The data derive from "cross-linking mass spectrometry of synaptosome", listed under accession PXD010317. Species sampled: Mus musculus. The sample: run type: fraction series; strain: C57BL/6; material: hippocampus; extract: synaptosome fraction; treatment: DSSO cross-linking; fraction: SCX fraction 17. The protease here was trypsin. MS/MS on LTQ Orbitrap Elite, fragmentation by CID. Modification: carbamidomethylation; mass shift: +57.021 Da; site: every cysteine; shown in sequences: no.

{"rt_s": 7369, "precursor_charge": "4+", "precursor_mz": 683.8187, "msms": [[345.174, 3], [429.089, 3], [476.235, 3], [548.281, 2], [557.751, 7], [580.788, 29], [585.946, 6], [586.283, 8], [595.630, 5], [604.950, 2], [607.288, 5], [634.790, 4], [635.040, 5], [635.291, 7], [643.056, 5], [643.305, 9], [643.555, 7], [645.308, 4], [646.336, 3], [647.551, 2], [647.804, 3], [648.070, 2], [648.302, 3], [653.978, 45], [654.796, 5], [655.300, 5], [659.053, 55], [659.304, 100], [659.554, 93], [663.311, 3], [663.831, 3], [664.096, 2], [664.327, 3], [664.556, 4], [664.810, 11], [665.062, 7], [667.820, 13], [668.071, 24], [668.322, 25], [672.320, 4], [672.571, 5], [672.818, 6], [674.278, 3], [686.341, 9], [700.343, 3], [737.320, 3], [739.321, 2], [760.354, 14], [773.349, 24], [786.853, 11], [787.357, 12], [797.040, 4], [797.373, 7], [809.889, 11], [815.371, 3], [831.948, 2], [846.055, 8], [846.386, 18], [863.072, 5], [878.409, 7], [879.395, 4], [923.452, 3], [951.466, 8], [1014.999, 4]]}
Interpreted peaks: [(557.751, "b10²⁺"), (580.788, "y9²⁺"), (585.946, "y14³⁺"), (586.283, "y14³⁺+i"), (604.950, "y15³⁺"), (607.288, "b11²⁺"), (634.790, "y21⁴⁺"), (635.040, "y21⁴⁺+i"), (635.291, "y21⁴⁺+2i"), (645.308, "y10²⁺"), (653.978, "y16³⁺"), (659.053, "y22⁴⁺"), (659.304, "y22⁴⁺+i"), (659.554, "y22⁴⁺+2i"), (667.820, "prec-CH4SO⁴⁺"), (668.071, "prec-CH4SO⁴⁺+i"), (668.322, "prec-CH4SO⁴⁺+2i"), (674.278, "int. PM[+15.9949]NTVD"), (686.341, "y6-NH3"), (760.354, "y12²⁺"), (773.349, "b7"), (786.853, "b14²⁺"), (787.357, "b14²⁺+i"), (797.040, "y20³⁺"), (797.373, "y20³⁺+i"), (809.889, "y13²⁺"), (846.055, "y21³⁺"), (846.386, "y21³⁺+i"), (878.409, "y14²⁺")]
Match: VPM[+15.9949]NTVDFGHVTEEWRDLQS[+27.9949]AEK 35%
Neutral mass: 2731.246 Da